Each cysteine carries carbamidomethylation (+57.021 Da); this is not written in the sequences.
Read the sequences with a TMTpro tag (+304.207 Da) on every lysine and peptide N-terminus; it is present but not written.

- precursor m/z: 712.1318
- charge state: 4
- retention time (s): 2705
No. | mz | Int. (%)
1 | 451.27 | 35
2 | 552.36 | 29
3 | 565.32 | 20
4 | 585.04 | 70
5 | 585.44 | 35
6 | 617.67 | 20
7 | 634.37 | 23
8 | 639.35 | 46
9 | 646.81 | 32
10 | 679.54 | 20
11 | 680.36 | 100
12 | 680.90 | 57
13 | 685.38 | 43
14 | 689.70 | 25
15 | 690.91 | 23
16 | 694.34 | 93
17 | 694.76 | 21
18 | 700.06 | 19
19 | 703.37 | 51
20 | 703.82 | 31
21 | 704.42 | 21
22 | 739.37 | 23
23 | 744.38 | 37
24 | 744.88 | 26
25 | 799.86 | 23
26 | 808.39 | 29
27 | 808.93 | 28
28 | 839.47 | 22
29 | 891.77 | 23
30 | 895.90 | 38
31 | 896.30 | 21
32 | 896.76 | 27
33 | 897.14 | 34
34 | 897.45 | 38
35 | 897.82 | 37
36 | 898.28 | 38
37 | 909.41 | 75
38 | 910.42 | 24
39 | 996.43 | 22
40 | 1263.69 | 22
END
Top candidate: ESLCDSPHQNLSRPLLENK
Chance of being right: 99%
Alternative assignments: none close
Modified residues: only the fixed ones; Calculated mass: 2844.5049 Da; Explained intensity: 32%; Bond coverage: 9 of 18; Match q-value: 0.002
Peak identities: 451.27 [y1]; 565.32 [y2]; 585.04 [y12+++]; 617.67 [y13+++]; 634.37 [b3]; 694.34 [y3]; 744.38 [y10++]; 808.39 [y11++]; 909.41 [b5]; 910.42 [b5 isotope]; 996.43 [b6]

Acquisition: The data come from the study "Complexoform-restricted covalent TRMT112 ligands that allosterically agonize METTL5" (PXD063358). The sample was prepared from Homo sapiens. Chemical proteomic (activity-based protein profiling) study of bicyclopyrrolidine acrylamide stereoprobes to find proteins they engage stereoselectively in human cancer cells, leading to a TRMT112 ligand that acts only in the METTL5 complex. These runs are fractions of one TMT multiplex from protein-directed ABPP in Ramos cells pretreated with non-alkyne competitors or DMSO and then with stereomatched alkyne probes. Experimental condition: strain: Ramos; material: cells; extract: streptavidin enrichment of probe-labelled proteins (protein-directed ABPP); method: TMT multiplex, MS3, Orbitrap; multiplexed conditions: DMSO or competitors FWG-1A, FWG-1B, FWG-2A, FWG-2B (50 µM, 3 h) followed by alkyne probes FWG-3A, FWG-3B, FWG-4A, FWG-4B (10 µM, 1 h); fraction: 07. Protease for the digest: trypsin. Ion dissociation was performed by CID. Fragment masses are of low resolution, good to about 0.5 m/z.